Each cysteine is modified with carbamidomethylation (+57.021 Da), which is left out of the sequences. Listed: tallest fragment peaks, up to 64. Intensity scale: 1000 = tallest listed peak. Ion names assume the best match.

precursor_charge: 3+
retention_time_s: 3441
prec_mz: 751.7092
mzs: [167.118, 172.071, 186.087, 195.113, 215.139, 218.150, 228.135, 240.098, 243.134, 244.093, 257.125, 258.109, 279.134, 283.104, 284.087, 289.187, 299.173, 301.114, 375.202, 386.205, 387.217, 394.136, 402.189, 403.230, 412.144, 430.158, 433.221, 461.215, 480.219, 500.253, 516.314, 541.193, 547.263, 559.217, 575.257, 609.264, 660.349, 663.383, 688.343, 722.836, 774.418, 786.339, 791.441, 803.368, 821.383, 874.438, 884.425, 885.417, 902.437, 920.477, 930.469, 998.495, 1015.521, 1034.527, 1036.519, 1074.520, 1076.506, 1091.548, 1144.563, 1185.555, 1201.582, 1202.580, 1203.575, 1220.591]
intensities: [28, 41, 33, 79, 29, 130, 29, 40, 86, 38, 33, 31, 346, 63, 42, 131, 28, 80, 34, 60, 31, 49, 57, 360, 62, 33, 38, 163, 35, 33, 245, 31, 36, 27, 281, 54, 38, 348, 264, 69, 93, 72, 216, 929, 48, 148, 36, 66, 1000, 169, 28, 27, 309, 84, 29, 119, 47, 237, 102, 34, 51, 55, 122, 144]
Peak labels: 902.437 (b8-H2O), 803.368 (b7-H2O), 403.230 (y4), 663.383 (y6), 1015.521 (b9-H2O), 516.314 (y5), 1091.548 (y10), 791.441 (y7), 920.477 (y8), 1220.591 (y11), 289.187 (y3), 218.150 (y2), 1203.575 (y11-NH3), 1074.520 (y10-NH3), 1144.563 (b10-H2O), 774.418 (y7-NH3), 243.134 (internal IE), 1034.527 (y9), 301.114 (internal EGN), 722.836 (b13-H2O++), 283.104 (internal EGN-H2O), 386.205 (y4-NH3), 402.189 (b7-H2O++), 1202.580 (b11-NH3), 1201.582 (b11-H2O), 821.383 (b7), 172.071 (internal GN), 240.098 (internal EQ-H2O), 244.093 (internal NE), 375.202 (internal FIN), 257.125 (internal NAA), 430.158 (internal EGNE), 186.087 (internal NA), 258.109 (internal EQ), 215.139 (internal IE-CO), 228.135 (internal NI), 299.173 (internal INA)
Possible sequences:
  [Formyl]-LGEHNIEVLEGNEQFINAAK: very likely
Mods: formylation on the N-terminus
Chemical formula: C98H153N27O34
Precursor error: -0.7 ppm
Measured neutral mass: 2252.106 Da
Order not fixed by the main ion series: L1-E7, V8-L9, A19-K20

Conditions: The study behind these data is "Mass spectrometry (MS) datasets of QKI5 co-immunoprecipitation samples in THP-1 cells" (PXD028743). This one is from Homo sapiens. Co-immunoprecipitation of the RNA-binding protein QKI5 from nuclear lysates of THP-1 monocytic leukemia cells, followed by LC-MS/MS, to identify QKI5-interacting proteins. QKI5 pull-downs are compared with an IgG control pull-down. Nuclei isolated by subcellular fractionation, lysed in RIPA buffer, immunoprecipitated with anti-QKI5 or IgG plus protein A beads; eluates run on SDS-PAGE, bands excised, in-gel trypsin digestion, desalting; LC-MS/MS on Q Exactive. Sample conditions: strain: THP-1; material: nuclear lysate; treatment: IgG control immunoprecipitation. Enzyme: trypsin. Acquisition details: instrument Q Exactive, fragmentation HCD.